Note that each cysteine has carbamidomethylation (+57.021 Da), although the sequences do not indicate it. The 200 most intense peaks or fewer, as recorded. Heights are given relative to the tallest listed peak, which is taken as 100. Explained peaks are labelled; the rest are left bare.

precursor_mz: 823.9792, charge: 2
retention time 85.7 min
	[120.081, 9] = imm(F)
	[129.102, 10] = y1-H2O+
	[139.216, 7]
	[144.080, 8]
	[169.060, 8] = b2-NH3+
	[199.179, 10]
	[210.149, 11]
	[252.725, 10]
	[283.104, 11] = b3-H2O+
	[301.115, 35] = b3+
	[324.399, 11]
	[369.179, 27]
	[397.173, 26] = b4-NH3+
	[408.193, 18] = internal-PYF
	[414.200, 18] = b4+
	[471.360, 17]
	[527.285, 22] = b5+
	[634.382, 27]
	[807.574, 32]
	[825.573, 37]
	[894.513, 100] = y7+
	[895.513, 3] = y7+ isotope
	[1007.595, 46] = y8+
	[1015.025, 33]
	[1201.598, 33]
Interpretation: QGDLLILPYFLNIK
Estimated probability: 90%
PTMs: none | Chemical formula: C80H127N17O20 | Calculated mass: 1645.9443 Da | Precursor mass error: -0.3 ppm | Explained intensity: 54% | Bond coverage: 5 of 13 | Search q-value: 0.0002 | Protein: Actin patches distal protein 1 (CAALFM_C301150CA, A0A1D8PJ61) | Observed mass: 1645.944 Da

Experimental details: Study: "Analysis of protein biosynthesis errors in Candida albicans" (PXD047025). The sample analysed here came from Candida albicans. Experimental condition: strain: T0; genotype: wild type; material: cells; medium: YPD; time: exponential phase (OD 1.0-1.5). Peptides were produced with trypsin as the protease. Spectrometer: Q Exactive.